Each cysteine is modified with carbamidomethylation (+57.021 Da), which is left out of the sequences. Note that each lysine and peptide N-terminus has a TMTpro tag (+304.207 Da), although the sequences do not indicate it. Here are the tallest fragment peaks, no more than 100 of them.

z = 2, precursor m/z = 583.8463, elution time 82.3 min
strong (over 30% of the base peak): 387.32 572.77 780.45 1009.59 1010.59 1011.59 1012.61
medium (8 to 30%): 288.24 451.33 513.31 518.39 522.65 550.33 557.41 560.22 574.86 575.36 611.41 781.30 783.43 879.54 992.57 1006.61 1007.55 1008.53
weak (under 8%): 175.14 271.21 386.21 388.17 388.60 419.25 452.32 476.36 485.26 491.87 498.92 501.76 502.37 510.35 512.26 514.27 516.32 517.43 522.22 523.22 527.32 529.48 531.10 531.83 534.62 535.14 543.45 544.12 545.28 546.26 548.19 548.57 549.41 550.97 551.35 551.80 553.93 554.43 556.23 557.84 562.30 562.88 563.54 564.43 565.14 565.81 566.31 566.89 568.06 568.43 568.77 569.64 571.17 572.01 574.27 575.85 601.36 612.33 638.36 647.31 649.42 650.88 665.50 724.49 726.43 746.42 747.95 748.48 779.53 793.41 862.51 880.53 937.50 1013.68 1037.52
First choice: NVFDVLR
ID confidence: 99%
Calculated monoisotopic mass: 1165.6780 Da
Intensity explained: 37%
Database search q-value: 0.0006
Protein: Bacterial bifunctional deaminase-reductase C-terminal domain-containing protein (KY5_7803, A0A291QM73)
Species: Streptomyces formicae
Measured neutral mass: 1165.678 Da
Order not shown by the fragments: none
Fragment ions:
780.45	b4
387.32	y3
574.86	precursor-H2O^2
879.54	b5
992.57	b6
518.39	b2
781.30	b4+i
288.24	y2
880.53	b5+i
175.14	y1
388.17	y3+i
502.37	y4
665.50	b3
748.48	y6
419.25	b1
271.21	y2-NH3
649.42	y5
862.51	b5-NH3
485.26	y4-NH3

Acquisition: Source organism: Streptomyces formicae. Digested with trypsin. The fragmentation method was CID, and the measurements were made on Orbitrap Eclipse. Fragments were measured at unit resolution, so match them within 0.5 m/z.